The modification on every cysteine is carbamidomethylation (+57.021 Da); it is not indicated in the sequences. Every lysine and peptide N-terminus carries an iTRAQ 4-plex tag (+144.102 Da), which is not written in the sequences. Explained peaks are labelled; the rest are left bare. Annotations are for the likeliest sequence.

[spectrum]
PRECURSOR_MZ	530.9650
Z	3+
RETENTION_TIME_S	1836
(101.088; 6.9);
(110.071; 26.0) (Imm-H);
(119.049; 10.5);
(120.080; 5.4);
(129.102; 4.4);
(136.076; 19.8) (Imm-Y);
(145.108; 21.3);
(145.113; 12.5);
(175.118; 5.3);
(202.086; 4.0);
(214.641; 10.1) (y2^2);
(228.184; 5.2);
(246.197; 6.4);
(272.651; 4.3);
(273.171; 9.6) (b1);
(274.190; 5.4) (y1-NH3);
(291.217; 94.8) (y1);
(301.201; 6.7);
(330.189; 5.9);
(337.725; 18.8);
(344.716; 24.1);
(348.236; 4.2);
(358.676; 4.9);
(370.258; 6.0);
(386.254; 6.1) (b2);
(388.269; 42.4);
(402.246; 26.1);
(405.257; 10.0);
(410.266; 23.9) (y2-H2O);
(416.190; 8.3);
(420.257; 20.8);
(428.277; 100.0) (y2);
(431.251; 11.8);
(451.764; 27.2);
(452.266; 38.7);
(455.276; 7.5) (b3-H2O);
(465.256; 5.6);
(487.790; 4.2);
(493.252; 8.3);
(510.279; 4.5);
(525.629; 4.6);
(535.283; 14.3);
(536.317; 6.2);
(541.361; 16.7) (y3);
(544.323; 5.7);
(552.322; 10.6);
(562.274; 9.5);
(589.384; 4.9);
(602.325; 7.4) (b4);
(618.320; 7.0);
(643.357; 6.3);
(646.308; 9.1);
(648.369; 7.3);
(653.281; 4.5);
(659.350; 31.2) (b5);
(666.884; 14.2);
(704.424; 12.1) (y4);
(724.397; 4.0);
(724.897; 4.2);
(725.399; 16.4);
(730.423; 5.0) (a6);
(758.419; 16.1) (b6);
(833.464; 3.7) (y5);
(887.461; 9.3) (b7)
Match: QISEGVEYIHK [very high, 99%]
Mods: only the fixed ones | Molecular formula: C66[13C]6H115N17[15N]2O21 | Monoisotopic mass: 1589.8657 Da | Cleavages seen: 9 of 10 | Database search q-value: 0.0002 | Taxon: Homo sapiens | Residues the ladder does not order: S3-E4

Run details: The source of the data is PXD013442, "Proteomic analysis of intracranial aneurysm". Taxonomy: Homo sapiens. The sample: material: brain vessel tissue; groups in itraq mix: control and three intracranial aneurysm subgroups (pooled). Peptides were produced with trypsin as the protease. Setup: LTQ Orbitrap, HCD.